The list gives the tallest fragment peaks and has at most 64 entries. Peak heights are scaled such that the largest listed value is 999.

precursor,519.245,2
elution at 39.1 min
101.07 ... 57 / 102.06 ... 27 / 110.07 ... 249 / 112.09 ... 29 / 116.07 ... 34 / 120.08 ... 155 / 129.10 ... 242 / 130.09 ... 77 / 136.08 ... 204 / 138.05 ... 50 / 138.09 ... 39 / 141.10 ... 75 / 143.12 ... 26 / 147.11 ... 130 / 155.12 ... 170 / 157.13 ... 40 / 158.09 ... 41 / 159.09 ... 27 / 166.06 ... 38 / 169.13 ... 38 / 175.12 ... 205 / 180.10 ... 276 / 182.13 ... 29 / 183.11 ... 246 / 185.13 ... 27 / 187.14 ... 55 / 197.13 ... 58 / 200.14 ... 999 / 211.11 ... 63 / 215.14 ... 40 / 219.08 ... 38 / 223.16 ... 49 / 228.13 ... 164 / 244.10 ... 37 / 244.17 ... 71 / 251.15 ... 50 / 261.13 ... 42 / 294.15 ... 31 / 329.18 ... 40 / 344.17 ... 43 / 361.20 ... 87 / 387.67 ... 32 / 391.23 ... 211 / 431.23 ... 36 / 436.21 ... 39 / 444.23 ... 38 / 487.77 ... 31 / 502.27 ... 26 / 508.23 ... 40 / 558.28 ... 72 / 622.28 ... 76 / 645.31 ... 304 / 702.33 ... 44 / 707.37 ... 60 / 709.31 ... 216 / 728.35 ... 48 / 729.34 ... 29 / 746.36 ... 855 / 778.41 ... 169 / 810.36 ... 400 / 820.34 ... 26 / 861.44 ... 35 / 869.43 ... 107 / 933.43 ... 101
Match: NLTSNM[Oxidation]WR [0.99]
Bond coverage: 6 of 7 | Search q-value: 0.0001 | Protein: Proteasome adapter and scaffold protein ECM29 (ECPAS, Q5VYK3) | Protein positions: 1170-1177 | Organism: Homo sapiens
Peak labels:
mz,ion
112.09,imm. R-NH3
158.09,y(1)-NH3
159.09,imm. W
175.12,y(1)
200.14,a(2)
211.11,b(2)-NH3
228.13,b(2)
329.18,b(3)
344.17,y(2)-NH3
361.20,y(2)
444.23,y(3)-CH4SO
508.23,y(3)
558.28,y(4)-CH4SO
622.28,y(4)
645.31,y(5)-CH4SO
709.31,y(5)
746.36,y(6)-CH4SO
810.36,y(6)

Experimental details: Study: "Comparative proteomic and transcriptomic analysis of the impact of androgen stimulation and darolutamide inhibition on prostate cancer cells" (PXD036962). The biological source of the sample is Homo sapiens. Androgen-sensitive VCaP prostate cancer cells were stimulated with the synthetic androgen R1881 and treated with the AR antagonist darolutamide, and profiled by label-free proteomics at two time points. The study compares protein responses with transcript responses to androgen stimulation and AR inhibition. The sample: strain: VCaP; material: prostate cancer cell line. Enzyme used for proteolysis: trypsin. Tandem mass spectra were obtained on Q Exactive Plus by means of HCD fragmentation.